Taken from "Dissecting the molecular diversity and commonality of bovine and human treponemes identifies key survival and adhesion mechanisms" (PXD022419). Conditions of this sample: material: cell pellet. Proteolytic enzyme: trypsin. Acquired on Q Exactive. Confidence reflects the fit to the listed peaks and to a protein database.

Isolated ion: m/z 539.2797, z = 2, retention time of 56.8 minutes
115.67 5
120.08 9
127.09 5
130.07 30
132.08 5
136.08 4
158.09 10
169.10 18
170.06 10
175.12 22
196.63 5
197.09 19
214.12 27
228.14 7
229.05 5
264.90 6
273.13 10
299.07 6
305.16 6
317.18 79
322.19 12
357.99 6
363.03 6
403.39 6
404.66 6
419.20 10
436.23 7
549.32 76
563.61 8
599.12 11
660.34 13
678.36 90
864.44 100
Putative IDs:
1) VNWELNFR | secure
Modified residues: none | Calculated monoisotopic mass: 1076.5403 Da | Matched intensity: 64% | Protein: Uncharacterized protein (HMPREF9195_01376, A0AA87NRL0) | Observed mass: 1076.545 Da
Fragment ions: immonium F 120.08, y1-NH3 158.09, y1 175.12, b2-NH3 197.09, b2 214.12, internal LN 228.14, y2-NH3 305.16, y2 322.19, y3-NH3 419.20, y3 436.23, y4 549.32, y5-H2O 660.34, y5 678.36, y6 864.44